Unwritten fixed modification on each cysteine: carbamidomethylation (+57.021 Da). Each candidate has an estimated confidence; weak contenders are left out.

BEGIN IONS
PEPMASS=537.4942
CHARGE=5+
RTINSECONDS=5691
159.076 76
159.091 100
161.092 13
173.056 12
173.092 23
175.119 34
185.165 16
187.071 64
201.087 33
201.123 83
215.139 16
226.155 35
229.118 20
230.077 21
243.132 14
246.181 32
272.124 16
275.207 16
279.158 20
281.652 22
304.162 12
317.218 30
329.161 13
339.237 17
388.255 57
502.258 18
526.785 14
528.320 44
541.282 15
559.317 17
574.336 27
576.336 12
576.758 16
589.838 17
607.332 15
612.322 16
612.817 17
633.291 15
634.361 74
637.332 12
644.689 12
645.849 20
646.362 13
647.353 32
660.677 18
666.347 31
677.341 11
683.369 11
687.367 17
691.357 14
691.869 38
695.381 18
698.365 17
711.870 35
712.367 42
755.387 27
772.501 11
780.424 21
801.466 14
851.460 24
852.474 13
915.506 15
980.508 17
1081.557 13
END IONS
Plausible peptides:
  PKINGNEIRPGNVLEHNGGLWAAVK (confidence 99%)
Molecular formula: C119H191N37O34
Calculated mass: 2682.4354 Da
Precursor mass error: -0.3 ppm
Share of listed intensity explained: 30%
Backbone bonds with an ion: 13 of 24
Protein: Elongation factor P (efp, Q5LU15)
Location: 2-26
Protein's organism: Ruegeria pomeroyi
Precursor neutral mass: 2682.435 Da
Fragment annotation: immonium W (159.091), b2+ (226.155), y2+ (246.181), y5-NH3++ (279.158), b6-NH3++ (304.162), y3+ (317.218), internal-WAA (329.161), b3+ (339.237), y4+ (388.255), y10++ (526.785), y5+ (574.336), b12-NH3++ (637.332), b12++ (645.849), b19+++ (666.347), y19+++ (687.367), b13++ (695.381), y8+ (801.466), y9+ (915.506)

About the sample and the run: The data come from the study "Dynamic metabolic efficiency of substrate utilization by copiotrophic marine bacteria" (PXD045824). The study covers Alteromonas macleodii and Ruegeria pomeroyi DSS-3. Experimental condition: strain: DSS-3; material: cells; medium: glucose + acetate. The digest was prepared with trypsin. What were the spectra measured on? Orbitrap Fusion.